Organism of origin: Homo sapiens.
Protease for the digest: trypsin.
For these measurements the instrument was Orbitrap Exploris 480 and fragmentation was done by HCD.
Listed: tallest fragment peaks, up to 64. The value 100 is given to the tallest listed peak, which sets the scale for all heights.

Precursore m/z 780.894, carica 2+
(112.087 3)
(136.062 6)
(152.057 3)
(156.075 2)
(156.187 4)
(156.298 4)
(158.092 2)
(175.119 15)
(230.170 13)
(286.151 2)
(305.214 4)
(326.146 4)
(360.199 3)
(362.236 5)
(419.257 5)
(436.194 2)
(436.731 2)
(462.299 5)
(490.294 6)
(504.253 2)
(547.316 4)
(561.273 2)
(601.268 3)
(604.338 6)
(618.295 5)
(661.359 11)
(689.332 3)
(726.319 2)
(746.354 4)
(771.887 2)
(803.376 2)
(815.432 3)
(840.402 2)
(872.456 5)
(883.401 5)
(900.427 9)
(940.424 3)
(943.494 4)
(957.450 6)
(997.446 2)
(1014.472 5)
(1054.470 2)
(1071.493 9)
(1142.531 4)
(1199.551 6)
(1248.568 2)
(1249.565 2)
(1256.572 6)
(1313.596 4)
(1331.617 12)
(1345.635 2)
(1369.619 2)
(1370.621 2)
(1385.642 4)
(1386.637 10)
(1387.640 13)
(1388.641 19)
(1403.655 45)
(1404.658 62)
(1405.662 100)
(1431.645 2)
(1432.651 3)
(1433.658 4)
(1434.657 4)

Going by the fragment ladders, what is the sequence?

Precursor at m/z 780.894 and 2+, hence neutral mass 1559.773 Da.

y ions read from the C-terminal end; the starting point is water plus a proton (19.018):
y1 175.119: +156.101 = R
y3 360.199: +185.080 = a gap, perhaps A + N, or G + Q
y5 504.253: +144.054 = a gap, perhaps G + S
y6 561.273: +57.020 = G
y7 618.295: +57.022 = G
y8 689.332: +71.037 = A
y9 746.354: +57.022 = G
y10 803.376: +57.022 = G
y11 900.427: +97.051 = P
y12 957.450: +57.023 = G
y13 1014.472: +57.022 = G
y14 1071.493: +57.021 = G
y15 1142.531: +71.038 = A
y16 1199.551: +57.020 = G
Mass difference, last y ion to MH+: 361.23 = G with the terminal +304.21

b ladder as read from the N-terminus, with a proton (1.007) as the base:
b1 362.236: +361.229 = G with the terminal +304.21
b2 419.257: +57.021 = G
b3 490.294: +71.037 = A
b4 547.316: +57.022 = G
b5 604.338: +57.022 = G
b6 661.359: +57.021 = G
b8 815.432: +154.073 = a gap, perhaps G + P
b9 872.456: +57.024 = G
b10 943.494: +71.038 = A

From these steps alone: [TMTpro]-GGAGGGPGGAGG[144.054 Da][185.080 Da]R.

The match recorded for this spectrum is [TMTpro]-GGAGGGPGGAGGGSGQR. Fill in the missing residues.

144.054 Da is GS, whose residues add up to 144.053.
185.080 Da is GQ, whose residues add up to 185.080.
The peptide's calculated mass is 1559.773 Da.

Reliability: 0.99
Marked peaks: [(175.119, "y1"), (360.199, "y3"), (504.253, "y5"), (561.273, "y6"), (618.295, "y7"), (689.332, "y8"), (746.354, "y9"), (803.376, "y10"), (900.427, "y11"), (957.450, "y12"), (1014.472, "y13"), (1071.493, "y14"), (1142.531, "y15"), (1199.551, "y16"), (362.236, "b1"), (419.257, "b2"), (490.294, "b3"), (547.316, "b4"), (604.338, "b5"), (661.359, "b6"), (815.432, "b8"), (872.456, "b9"), (943.494, "b10"), (158.092, "y1-NH3"), (286.151, "y2-NH3"), (601.268, "y7-NH3"), (883.401, "y11-NH3"), (940.424, "y12-NH3"), (997.446, "y13-NH3"), (1054.470, "y14-NH3"), (462.299, "a3"), (771.887, "precursor-H2O²⁺"), (112.087, "Imm-R-NH3"), (305.214, "cleaved tag")]